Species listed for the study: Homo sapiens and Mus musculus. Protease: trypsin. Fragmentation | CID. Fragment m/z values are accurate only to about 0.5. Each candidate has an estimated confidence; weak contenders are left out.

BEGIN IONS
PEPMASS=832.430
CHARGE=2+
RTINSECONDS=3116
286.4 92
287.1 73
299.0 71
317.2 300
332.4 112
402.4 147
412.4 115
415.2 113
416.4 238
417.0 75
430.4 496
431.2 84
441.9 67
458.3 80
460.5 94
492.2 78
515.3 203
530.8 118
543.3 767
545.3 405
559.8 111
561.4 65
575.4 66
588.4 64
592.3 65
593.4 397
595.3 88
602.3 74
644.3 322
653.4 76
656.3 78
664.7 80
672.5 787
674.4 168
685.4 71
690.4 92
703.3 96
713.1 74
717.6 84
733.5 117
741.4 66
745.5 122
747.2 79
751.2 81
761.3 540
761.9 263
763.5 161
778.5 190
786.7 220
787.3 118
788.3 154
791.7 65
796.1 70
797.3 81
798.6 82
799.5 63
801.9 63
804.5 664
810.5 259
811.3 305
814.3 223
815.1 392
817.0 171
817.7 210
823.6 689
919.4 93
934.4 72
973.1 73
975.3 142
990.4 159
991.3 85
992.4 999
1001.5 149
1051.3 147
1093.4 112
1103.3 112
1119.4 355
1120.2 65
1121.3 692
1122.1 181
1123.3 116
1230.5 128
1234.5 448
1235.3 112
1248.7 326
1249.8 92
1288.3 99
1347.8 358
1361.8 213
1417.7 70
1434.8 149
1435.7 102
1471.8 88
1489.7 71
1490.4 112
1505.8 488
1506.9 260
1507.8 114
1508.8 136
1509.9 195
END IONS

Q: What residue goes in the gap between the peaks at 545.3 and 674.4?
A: The residue mass of glutamate (E) is 129.0, which matches the gap of 129.1.

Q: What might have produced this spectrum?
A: (tmt)-SLLEC(cam)SAEEIAGR
Match confidence: 99%

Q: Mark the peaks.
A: y9 992.4; b4 672.5; b3 543.3; y10 1121.3; p-H2O++ 823.6; a5 804.5; b2 430.4; y11 1234.5; y5 545.3; y12 1347.8; b8 1119.4; b9 1248.7; a4 644.3; b1 317.2; y4 416.4; b5-H2O or y8-H2O 814.3; b10 1361.8; a3 515.3; y6 674.4; b7 990.4; a2 402.4; y9-NH3 975.3; b9-H2O 1230.5; y7 745.5; b2-H2O 412.4; y11 13C 1235.3; b6 919.4; b9 13C 1249.8; b12-H2O 1471.8; b7 13C 991.3; b2 13C 431.2; y6-H2O 656.3; y8++ 417.0; b12 1489.7; y10++ 561.4

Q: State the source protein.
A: E3 ubiquitin-protein ligase UBR2 (Ubr2, Q6WKZ8, Mus musculus), residues 15 to 27.

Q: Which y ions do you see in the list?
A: y4, y5, y6, y7, y8, y9, y10, y11 and y12.

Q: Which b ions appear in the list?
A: b1, b2, b3, b4, b6, b7, b8, b9, b10 and b12.

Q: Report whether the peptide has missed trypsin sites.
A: No missed cleavages.